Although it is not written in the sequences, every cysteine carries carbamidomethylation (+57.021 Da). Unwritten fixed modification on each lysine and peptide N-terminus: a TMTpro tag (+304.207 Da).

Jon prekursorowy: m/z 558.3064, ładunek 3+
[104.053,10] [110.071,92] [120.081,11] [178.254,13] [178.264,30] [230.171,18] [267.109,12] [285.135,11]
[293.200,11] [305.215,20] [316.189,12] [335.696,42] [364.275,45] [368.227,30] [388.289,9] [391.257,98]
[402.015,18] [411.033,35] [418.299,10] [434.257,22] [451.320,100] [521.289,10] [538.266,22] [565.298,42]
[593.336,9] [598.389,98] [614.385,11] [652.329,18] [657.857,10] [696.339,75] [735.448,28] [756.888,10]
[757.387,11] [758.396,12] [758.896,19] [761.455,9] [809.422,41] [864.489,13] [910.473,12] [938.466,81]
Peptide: EMMLEHFK
Probability: 99%
Modifications: only the fixed ones; Elemental formula: C63[13C]14H123N13[15N]4O19S2; Calculated monoisotopic mass: 1671.8974 Da; Precursor mass error: +0.0 ppm; Cleavages seen: 7 of 7; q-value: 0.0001; Source protein: DnaJ heat shock protein family (Hsp40) member C13 (Dnajc13, D4AFX7); Residues: 1949-1956; Neutral mass: 1671.897 Da; Residues the ladder does not order: none
Annotation:
[104.053,10](immonium M) [110.071,92](immonium H) [120.081,11](immonium F) [178.254,13](none) [178.264,30](none) [230.171,18](none) [267.109,12](EH internal) [285.135,11](HF internal)
[293.200,11](none) [305.215,20](intact tag) [316.189,12](none) [335.696,42](none) [364.275,45](none) [368.227,30](y3^2) [388.289,9](none) [391.257,98](none)
[402.015,18](none) [411.033,35](none) [418.299,10](none) [434.257,22](b1) [451.320,100](y1) [521.289,10](none) [538.266,22](b6^2) [565.298,42](b2)
[593.336,9](none) [598.389,98](y2) [614.385,11](none) [652.329,18](none) [657.857,10](none) [696.339,75](b3) [735.448,28](y3) [756.888,10](none)
[757.387,11](none) [758.396,12](none) [758.896,19](none) [761.455,9](none) [809.422,41](b4) [864.489,13](y4) [910.473,12](a5) [938.466,81](b5)

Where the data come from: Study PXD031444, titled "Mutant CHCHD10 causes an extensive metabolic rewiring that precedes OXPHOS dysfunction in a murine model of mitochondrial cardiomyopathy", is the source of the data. Source organism: Mus musculus. Conditions of this sample: material: heart. The peptides result from digestion with trypsin. Fragment spectra were generated by HCD and measured on Orbitrap Fusion Lumos.